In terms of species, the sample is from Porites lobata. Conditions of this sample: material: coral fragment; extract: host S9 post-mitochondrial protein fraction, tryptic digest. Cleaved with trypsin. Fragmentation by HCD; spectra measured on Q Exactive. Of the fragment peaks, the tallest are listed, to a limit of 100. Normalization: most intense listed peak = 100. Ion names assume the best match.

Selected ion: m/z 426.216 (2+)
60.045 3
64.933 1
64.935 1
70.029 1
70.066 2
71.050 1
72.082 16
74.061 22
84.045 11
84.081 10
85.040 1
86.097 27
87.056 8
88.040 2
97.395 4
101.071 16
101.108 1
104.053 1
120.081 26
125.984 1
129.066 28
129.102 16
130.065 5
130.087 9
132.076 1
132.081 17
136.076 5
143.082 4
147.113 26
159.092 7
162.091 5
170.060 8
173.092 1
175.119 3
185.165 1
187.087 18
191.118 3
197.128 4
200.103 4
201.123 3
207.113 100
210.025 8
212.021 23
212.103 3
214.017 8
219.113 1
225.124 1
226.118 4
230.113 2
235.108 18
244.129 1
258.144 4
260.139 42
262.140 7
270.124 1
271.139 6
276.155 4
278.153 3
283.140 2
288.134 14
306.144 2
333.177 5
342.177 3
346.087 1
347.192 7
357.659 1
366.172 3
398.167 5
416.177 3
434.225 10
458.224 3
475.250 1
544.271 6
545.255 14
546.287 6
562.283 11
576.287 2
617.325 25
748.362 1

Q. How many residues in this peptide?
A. The peptide is 8 residues long.

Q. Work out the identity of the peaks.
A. 60.045 -> a1, 84.045 -> imm. E-H2O, 84.081 -> imm. K-NH3, 101.071 -> imm. Q, 101.108 -> imm. K, 120.081 -> imm. F, 129.102 -> y1-H2O, 130.087 -> y1-NH3, 147.113 -> y1, 207.113 -> a2, 235.108 -> b2, 258.144 -> y2-H2O, 271.139 -> int AAQ, 276.155 -> y2, 278.153 -> a3, 288.134 -> b3-H2O, 306.144 -> b3, 342.177 -> int AAQA, 347.192 -> y3, 458.224 -> y4-NH3, 475.250 -> y4, 546.287 -> y5, 617.325 -> y6

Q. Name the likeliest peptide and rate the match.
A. SFAAQAEK
Confidence: very strong, 99%
Also possible: none

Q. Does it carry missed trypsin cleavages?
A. Missed sites: 0.